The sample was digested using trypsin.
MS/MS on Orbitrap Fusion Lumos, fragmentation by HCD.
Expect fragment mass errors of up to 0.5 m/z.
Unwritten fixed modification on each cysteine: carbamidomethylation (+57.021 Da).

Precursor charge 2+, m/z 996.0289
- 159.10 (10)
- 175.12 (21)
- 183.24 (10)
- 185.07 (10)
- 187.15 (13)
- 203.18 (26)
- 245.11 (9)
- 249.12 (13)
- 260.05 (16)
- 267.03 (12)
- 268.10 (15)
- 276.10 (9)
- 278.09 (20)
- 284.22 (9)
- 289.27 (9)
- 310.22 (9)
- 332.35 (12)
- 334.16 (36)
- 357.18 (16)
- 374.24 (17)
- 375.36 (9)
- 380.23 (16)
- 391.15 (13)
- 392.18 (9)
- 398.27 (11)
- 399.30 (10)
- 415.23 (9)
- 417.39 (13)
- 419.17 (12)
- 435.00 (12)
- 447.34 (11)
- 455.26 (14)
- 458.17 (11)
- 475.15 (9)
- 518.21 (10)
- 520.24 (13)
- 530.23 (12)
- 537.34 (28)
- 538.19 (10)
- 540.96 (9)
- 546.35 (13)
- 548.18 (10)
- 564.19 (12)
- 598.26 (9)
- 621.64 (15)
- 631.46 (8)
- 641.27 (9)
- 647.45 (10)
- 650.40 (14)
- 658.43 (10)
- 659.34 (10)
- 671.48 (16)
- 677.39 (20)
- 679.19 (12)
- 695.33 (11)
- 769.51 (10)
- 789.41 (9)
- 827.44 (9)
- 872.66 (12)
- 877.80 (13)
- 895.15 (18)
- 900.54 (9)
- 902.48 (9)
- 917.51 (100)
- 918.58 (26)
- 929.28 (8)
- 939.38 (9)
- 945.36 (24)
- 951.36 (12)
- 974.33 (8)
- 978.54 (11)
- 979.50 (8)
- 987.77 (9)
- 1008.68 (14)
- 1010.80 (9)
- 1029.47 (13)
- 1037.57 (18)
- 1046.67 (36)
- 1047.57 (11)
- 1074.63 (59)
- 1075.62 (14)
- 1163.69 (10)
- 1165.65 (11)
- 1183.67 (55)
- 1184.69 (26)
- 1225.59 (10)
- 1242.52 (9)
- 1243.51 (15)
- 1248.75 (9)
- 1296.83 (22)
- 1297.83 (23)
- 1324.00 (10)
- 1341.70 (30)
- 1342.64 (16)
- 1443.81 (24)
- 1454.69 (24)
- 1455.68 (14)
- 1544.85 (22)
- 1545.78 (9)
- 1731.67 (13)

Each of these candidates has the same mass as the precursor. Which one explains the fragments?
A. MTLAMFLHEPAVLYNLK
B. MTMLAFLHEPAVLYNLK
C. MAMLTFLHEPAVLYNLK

Option C: MAMLTFLHEPAVLYNLK. Matched fragment ions of the b and y series: 20 for A, 19 for B and 24 for C.

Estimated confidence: 0.99
Explained peaks: {"a(2)": 175.12, "b(2)-H2O": 185.07, "b(2)": 203.18, "b(3)": 334.16, "y(3)": 374.24, "a(4)": 419.17, "b(4)": 447.34, "a(5)": 520.24, "b(5)-H2O": 530.23, "y(4)": 537.34, "y(4) 13C": 538.19, "b(5)": 548.18, "y(5)": 650.40, "b(6)-H2O": 677.39, "b(6)": 695.33, "y(15)(2+)": 895.15, "y(8)-NH3": 900.54, "y(8)": 917.51, "y(8) 13C": 918.58, "y(9)": 1046.67, "y(9) 13C": 1047.57, "b(9)": 1074.63, "b(9) 13C": 1075.62, "y(10)-H2O": 1165.65, "y(10)": 1183.67, "y(10) 13C": 1184.69, "y(11)": 1296.83, "y(11) 13C": 1297.83, "b(12)": 1341.70, "b(12) 13C": 1342.64, "y(12)": 1443.81, "b(13)": 1454.69, "b(13) 13C": 1455.68, "y(13)": 1544.85, "y(13) 13C": 1545.78}